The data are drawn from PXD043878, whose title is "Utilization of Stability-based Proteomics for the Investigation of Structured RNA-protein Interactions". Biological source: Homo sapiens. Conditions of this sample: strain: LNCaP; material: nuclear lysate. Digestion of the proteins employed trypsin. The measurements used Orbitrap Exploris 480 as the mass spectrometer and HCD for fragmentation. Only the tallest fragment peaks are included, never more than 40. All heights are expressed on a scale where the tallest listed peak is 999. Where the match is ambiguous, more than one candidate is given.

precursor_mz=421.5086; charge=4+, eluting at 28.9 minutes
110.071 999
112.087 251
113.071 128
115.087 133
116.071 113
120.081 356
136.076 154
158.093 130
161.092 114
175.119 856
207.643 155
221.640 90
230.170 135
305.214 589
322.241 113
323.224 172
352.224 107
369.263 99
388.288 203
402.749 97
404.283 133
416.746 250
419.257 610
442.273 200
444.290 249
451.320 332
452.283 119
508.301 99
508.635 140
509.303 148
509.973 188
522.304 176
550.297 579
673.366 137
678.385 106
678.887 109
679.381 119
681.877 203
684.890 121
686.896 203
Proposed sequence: (+304.21)-RLEEIMK(+304.21)R - highly likely
Chemical formula: C61[13C]14H133N17[15N]4O19S; Calculated mass: 1682.0158 Da; Error: -6.3 ppm; Bonds covered: 3 of 7; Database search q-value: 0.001; Stretches of unproven order: R1-E3, I5-K7
Fragment annotation:
112.087 → imm. R-NH3
158.093 → y1-NH3
175.119 → y1
305.214 → cleaved tag
352.224 → b3²⁺
416.746 → b4²⁺